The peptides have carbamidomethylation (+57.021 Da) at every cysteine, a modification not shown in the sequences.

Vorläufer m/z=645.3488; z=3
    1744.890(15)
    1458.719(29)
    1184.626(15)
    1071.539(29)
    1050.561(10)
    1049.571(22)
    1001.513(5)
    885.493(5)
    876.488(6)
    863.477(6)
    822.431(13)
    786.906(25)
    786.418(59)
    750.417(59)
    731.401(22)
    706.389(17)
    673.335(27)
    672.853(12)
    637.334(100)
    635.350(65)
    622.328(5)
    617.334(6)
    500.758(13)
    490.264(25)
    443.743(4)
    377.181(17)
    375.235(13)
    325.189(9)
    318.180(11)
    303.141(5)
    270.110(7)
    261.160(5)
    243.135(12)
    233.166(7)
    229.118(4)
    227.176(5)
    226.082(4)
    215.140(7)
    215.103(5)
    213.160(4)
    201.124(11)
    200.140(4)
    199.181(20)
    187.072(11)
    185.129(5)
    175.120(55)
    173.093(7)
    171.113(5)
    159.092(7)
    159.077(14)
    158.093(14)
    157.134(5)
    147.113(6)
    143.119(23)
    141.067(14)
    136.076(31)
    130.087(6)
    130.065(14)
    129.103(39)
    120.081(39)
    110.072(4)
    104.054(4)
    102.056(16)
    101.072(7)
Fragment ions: 637.33 [y5], 750.42 [y6], 786.42 [b7], 175.12 [y1], 120.08 [immonium F], 1071.54 [b10], 673.34 [b6], 490.26 [y4], 1049.57 [y9], 199.18 [LI-CO internal], 377.18 [y3], 1184.63 [b11], 159.08 [DA-CO internal], 158.09 [y1-NH3], 500.76 [b9++], 187.07 [DA internal], 201.12 [LS internal], 233.17 [IF-CO internal], 157.13 [AL-CO internal], 261.16 [IF internal], 885.49 [b8], 227.18 [LI internal], 215.10 [VD internal], 185.13 [AL internal], 213.16 [IV internal]
Call: KPFDANIVDALIFLSDR
How sure: 0.99
Modifications: none
Formula: C89H140N22O26
Intensity explained: 53%
Bond coverage: 10 of 16
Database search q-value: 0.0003
Protein: C-CAP/cofactor C-like domain-containing protein (Tb10.61.1190, Q387Y2)
Location: 1357-1373
Residues the ladder does not order: K1-N6, S15-D16

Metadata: Sample source (organism): Trypanosoma brucei. Sample conditions: material: cells; time: bloodstream form. Proteins were cut into peptides with trypsin. Instrument of acquisition: Q Exactive. Fragment peaks have been charge-reduced to 1+ wherever their charge could be determined.